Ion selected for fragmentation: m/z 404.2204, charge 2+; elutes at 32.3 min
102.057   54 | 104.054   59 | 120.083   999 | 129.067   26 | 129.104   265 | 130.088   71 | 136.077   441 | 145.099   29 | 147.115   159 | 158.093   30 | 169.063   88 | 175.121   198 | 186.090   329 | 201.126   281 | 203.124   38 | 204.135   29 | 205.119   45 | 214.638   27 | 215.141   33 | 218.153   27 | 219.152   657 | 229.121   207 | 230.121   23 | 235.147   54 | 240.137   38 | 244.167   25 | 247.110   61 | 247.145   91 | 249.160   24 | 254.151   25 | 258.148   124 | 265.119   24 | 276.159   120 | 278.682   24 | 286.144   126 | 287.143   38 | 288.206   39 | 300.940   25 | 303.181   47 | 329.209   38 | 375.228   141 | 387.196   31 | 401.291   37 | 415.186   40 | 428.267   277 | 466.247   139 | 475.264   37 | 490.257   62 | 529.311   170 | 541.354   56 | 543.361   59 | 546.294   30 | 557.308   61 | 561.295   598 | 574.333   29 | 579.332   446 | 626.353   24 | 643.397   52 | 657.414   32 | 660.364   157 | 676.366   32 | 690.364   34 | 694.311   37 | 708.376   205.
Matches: {"FVADVEK": 0.99}
Chemical formula: C37H58N8O12
Calculated monoisotopic mass: 806.4174 Da
Precursor error: +10.9 ppm
Intensity explained: 53%
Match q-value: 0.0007
Neutral mass: 806.426 Da
Residues the ladder does not order: none
Fragment assignments:
147.115  y1
276.159  y2
375.228  y3
490.257  y4
561.295  y5
660.364  y6
247.145  b2
129.104  y1-18
130.088  y1-17
258.148  y2-18
219.152  a2
201.126  internal-VE-28
229.121  internal-VE
286.144  internal-VAD
415.186  internal-ADVE
102.057  immonium E
120.083  immonium F

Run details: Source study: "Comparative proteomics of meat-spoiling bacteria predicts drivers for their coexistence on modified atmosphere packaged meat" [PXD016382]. Sample conditions: material: bacterial cells; medium: meat simulation medium; time: exponential growth phase. Protein digestion was performed with trypsin. How were the spectra acquired? On Q Exactive HF-X, using HCD.